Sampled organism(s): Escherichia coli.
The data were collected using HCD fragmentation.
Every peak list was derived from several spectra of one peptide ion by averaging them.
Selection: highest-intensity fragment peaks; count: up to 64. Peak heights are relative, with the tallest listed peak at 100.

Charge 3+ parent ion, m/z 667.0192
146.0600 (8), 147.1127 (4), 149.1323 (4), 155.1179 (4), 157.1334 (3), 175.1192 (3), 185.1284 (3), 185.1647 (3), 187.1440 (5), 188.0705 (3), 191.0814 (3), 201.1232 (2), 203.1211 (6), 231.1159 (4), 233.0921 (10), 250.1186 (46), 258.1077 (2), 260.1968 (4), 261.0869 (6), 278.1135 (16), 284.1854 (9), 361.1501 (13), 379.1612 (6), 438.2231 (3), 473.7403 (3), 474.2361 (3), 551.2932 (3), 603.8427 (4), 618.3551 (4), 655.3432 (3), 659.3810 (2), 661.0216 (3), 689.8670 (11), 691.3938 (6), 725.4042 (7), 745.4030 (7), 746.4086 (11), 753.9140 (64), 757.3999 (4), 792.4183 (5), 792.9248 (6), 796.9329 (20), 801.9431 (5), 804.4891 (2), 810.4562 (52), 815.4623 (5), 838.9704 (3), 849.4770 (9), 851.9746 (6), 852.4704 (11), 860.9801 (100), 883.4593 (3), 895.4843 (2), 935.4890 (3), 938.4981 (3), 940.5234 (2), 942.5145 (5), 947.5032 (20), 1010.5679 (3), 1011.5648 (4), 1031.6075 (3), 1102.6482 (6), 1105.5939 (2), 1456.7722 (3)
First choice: N[Deamidated]YTIGDVIARYQRMLGK
Confidence: 99%
Other contenders: n/a
Modifications: deamidation on N1; Chemical formula: C88H143N25O26S; Backbone bonds with an ion: 8 of 16; Source protein: Leucine--tRNA ligase (leuS, P07813)
Fragment matches: 147.1127 y1; 157.1334 internal IA-28; 185.1284 internal IA; 261.0869 b2-18; 618.3551 y10^2; 659.3810 y11-17^2; 661.0216 precursor-18^3; 725.4042 y12^2; 745.4030 y13-17^2; 753.9140 y13^2; 801.9431 y14-17^2; 810.4562 y14^2; 851.9746 y15-18^2; 852.4704 y15-17^2; 860.9801 y15^2; 895.4843 y7; 942.5145 y16^2; 1105.5939 y9-17